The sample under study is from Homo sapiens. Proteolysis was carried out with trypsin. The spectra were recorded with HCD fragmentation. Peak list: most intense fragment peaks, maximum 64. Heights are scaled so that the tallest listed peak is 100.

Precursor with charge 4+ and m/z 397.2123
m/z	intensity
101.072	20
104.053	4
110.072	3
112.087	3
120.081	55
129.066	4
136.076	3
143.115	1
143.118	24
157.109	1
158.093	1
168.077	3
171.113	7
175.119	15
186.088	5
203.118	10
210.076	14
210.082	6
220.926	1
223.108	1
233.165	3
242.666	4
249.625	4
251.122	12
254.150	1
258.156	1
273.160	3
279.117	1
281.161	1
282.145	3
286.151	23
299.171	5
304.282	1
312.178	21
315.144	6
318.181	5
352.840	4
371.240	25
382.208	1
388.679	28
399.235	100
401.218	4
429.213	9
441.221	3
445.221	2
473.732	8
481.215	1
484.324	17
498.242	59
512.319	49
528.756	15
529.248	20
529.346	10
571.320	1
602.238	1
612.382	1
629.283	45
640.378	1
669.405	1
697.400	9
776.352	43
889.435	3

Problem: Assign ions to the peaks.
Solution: 175.12 (y1), 312.18 (y2), 441.22 (y3), 498.24 (y4), 249.63 (y4²⁺), 629.28 (y5), 315.14 (y5²⁺), 776.35 (y6), 388.68 (y6²⁺), 889.44 (y7), 445.22 (y7²⁺), 473.73 (y8²⁺), 286.15 (b2), 399.24 (b3), 512.32 (b4), 640.38 (b5), 697.40 (b6), 157.11 (y1-H2O), 158.09 (y1-NH3), 481.22 (y4-NH3), 528.76 (y9-H2O²⁺), 529.25 (y9-NH3²⁺), 382.21 (b3-NH3), 258.16 (a2), 371.24 (a3), 484.32 (a4), 612.38 (a5), 669.41 (a6), 143.12 (int(GI-CO)), 171.11 (int(GI)), 186.09 (int(QG)), 251.12 (int(FM-CO)), 279.12 (int(FM)), 299.17 (int(IQG)), 318.18 (int(GIF)), 101.07 (Q immonium), 104.05 (M immonium), 110.07 (H immonium), 112.09 (R-NH3 immonium), 120.08 (F immonium)

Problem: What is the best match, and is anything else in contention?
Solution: RELIQGIFMGEHR
Chance of being right: 0.99
Other candidates: n/a